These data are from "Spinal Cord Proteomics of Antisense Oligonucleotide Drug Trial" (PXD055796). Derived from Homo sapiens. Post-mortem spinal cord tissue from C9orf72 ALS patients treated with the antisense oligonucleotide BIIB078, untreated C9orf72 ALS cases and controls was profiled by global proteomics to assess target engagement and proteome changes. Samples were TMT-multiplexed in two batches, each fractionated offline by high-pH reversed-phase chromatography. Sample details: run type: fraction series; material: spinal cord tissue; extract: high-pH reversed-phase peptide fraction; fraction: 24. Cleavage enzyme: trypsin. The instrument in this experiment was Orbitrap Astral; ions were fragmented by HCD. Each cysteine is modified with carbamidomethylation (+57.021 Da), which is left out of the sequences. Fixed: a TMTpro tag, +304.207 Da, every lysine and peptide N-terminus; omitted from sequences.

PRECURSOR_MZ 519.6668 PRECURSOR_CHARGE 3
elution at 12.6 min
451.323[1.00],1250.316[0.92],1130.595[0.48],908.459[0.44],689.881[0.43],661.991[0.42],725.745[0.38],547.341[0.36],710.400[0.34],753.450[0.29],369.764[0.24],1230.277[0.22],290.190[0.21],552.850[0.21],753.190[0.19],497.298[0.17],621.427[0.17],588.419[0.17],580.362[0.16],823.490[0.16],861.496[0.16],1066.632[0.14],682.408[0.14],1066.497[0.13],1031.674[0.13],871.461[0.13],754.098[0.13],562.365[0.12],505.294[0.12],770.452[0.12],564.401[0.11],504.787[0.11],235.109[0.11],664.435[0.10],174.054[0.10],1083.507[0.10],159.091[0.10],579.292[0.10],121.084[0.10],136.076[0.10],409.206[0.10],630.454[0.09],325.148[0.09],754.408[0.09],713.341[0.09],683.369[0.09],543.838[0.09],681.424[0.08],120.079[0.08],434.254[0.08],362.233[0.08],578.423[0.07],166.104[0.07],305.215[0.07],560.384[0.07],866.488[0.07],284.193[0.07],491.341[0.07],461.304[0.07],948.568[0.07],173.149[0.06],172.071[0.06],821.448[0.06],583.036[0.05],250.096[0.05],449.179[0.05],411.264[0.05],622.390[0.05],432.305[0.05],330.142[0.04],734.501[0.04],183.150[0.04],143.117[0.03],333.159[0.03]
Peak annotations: y1 (451.323), y2 (564.401), y3 (621.427), y4 (734.501), y7(2+) (562.365), b1 (434.254), b2 (547.341), b3 (710.400), b4 (823.490), a3 (682.408), internal-LLG (284.193), imm. Y (136.076), whole tag (305.215)
Hits:
- ELYLLGIK (confidence 99%)
PTMs: only the fixed ones; Calculated mass: 1555.9835 Da; Mass error: -3.1 ppm; Explained intensity: 24%; Backbone bonds with an ion: 7 of 7; Source protein: Phosphatidylinositol polyphosphate 5-phosphatase type IV (INPP5E, Q9NRR6); Position in protein: 612-619; Neutral mass: 1555.979 Da; Order not fixed by the main ion series: none